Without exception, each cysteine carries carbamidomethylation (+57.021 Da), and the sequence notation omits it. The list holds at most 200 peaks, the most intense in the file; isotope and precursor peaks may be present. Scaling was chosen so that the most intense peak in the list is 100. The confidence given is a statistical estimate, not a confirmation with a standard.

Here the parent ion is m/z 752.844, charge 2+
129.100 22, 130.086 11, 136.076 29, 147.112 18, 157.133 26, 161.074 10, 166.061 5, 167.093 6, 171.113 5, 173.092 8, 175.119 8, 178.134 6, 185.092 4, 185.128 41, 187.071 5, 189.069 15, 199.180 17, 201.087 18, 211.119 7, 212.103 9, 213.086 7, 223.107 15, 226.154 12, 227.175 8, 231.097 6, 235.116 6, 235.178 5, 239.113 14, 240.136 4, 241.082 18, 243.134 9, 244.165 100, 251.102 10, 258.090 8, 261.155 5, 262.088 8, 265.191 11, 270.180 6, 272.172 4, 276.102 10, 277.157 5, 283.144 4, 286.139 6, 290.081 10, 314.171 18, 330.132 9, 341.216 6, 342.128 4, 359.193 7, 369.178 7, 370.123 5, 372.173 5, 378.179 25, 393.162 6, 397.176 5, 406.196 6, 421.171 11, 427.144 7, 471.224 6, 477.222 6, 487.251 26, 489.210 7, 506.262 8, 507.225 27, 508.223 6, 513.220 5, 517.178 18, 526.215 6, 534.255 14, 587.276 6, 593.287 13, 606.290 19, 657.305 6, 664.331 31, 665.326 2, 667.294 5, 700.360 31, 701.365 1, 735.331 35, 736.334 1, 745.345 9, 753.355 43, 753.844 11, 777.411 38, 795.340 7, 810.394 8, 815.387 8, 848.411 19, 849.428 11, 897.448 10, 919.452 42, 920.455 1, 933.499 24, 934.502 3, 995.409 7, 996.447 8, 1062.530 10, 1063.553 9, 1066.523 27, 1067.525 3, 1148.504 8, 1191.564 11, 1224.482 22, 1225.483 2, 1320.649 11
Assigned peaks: 130.086 y1-17, 136.076 Y immonium, 147.112 y1, 161.074 a2, 189.069 b2, 258.090 b3-18, 276.102 b3, 314.171 internal AIE, 378.179 y3, 489.210 y4-18, 507.225 y4, 606.290 y5, 735.331 y6, 736.334 y6 iso1, 848.411 y7, 919.452 y8, 920.455 y8 iso1, 1066.523 y9, 1067.525 y9 iso1
Likeliest peptide: GMSYFAIEVECAK
Reliability: 0.99
Molecular formula: C66H101N15O21S2
Monoisotopic mass: 1503.6738 Da
Explained intensity: 25%
Cleavages seen: 10 of 12
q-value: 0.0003
Protein: Peptidase M20 dimerisation domain-containing protein (g.19009, A0A1B6G8F7)
Stretches of unproven order: G1-M2, C11-A12

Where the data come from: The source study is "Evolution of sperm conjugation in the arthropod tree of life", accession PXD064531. Protein cleavage by trypsin. The data come from Orbitrap Fusion Lumos.